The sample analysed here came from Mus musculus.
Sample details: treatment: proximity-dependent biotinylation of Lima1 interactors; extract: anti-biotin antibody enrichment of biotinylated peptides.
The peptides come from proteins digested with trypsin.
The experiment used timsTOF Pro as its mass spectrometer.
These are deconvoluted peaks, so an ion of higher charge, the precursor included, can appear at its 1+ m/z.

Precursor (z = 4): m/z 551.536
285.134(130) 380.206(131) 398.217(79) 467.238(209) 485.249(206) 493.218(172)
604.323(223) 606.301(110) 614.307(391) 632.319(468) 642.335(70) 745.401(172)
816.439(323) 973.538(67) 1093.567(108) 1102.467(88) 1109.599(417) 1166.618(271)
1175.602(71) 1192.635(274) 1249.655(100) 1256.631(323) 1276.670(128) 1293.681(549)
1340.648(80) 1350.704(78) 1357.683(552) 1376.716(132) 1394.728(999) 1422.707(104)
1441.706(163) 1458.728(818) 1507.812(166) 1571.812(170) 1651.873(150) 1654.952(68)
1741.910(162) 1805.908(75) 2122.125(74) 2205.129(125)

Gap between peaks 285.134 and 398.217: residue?
Spacing 113.083 -> leucine or isoleucine (L/I), residue mass 113.084.

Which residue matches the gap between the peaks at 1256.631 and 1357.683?
The gap equals 101.052 and corresponds to threonine (T), which has a residue mass of 101.048.

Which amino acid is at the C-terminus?
Residue: arginine (R).

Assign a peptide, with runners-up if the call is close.
HFLSFLTTM[+15.9949]HRPILAC[+57.0215]SR [confident, 99%]

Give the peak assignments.
285.134: b2 | 380.206: b3-H2O | 398.217: b3 | 467.238: b4-H2O | 485.249: b4 | 493.218: y4 | 604.323: a5 | 606.301: y5 | 614.307: b5-H2O | 632.319: b5 | 745.401: b6 | 816.439: y7 | 1109.599: y9 | 1192.635: y10-CH4SO | 1256.631: y10 | 1293.681: y11-CH4SO | 1340.648: y11-NH3 | 1357.683: y11 | 1394.728: y12-CH4SO | 1441.706: y12-NH3 | 1458.728: y12 | 1507.812: y13-CH4SO | 1571.812: y13 | 1741.910: y15-CH4SO | 1805.908: y15

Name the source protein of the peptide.
Protein PML (Pml, Q60953), residues 670 to 687.

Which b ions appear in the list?
b2, b3, b4, b5 and b6.

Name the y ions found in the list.
y4, y5, y7, y9, y10, y11, y12, y13 and y15.